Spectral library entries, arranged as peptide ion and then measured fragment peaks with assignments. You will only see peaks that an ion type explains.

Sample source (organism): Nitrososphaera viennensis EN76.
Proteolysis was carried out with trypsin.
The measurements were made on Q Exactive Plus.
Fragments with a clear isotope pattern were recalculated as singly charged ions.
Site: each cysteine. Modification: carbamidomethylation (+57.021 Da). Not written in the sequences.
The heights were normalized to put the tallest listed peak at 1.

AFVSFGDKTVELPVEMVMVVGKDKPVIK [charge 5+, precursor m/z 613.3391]
peak 219.11 0.90 = b2
peak 229.12 0.05 = internal-VE
peak 231.12 0.27 = internal-MV
peak 233.10 0.05 = internal-EM-CO
peak 260.20 0.10 = y2
peak 261.09 0.08 = internal-EM
peak 318.18 0.06 = b3
peak 326.17 0.33 = internal-PVE
peak 360.16 0.10 = internal-VEM
peak 362.16 0.05 = internal-MVM
peak 442.78 0.05 = y8(2+)
peak 448.22 0.04 = internal-FGDK
peak 456.32 0.25 = y4
peak 457.21 0.10 = internal-PVEM
peak 459.23 0.05 = internal-VEMV
peak 491.20 0.11 = internal-EMVM
peak 492.31 0.07 = y9(2+)
peak 541.85 0.18 = y10(2+)
peak 556.28 0.08 = internal-PVEMV
peak 584.41 0.34 = y5
peak 656.90 0.14 = y12(2+)
peak 699.44 0.09 = y6
peak 722.42 0.13 = y13(2+)
peak 836.48 0.11 = y15(2+)
peak 884.56 0.60 = y8
peak 885.01 0.46 = y16(2+)
peak 983.63 0.40 = y9
peak 1082.69 0.06 = y10
peak 1181.59 0.36 = b11
peak 1213.73 0.42 = y11
peak 1294.67 0.12 = b12
peak 1572.89 1.00 = y14
Estimated probability: 99%